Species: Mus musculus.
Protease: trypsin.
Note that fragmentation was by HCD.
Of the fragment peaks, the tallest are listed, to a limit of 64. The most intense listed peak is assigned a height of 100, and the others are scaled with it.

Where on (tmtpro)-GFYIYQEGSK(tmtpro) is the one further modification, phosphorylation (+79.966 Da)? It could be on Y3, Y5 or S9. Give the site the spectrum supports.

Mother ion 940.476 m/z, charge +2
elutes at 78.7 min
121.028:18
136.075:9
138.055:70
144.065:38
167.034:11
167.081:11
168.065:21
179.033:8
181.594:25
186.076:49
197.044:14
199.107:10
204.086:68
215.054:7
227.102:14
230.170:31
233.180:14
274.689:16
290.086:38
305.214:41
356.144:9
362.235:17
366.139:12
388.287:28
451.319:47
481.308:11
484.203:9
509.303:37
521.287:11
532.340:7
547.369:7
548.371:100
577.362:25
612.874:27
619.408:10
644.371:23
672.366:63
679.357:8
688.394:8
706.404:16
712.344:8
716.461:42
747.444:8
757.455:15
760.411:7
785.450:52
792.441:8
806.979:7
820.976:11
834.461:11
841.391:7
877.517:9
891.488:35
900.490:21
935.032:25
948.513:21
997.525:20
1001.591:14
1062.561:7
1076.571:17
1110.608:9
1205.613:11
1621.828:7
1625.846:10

S9 accounts for b5+ at 948.513, b6+ at 1076.571 and b7+ at 1205.613, which Y5 cannot do. The ions b3+ at 672.366, b4+ at 785.450 and b5+ at 948.513 fit S9 and not Y3. site: S9 | peptide: (tmtpro)-GFYIYQEGS(ph)K(tmtpro).

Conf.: secure
Fragment ions: 136.075 -> immonium Y, 305.214 -> whole tag, 362.235 -> b1+, 451.319 -> y1+, 481.308 -> a2+, 509.303 -> b2+, 577.362 -> y3-H3PO4+, 644.371 -> a3+, 672.366 -> b3+, 706.404 -> y4-H3PO4+, 757.455 -> a4+, 785.450 -> b4+, 834.461 -> y5-H3PO4+, 891.488 -> p-H3PO4++, 948.513 -> b5+, 997.525 -> y6-H3PO4+, 1076.571 -> b6+, 1110.608 -> y7-H3PO4+, 1205.613 -> b7+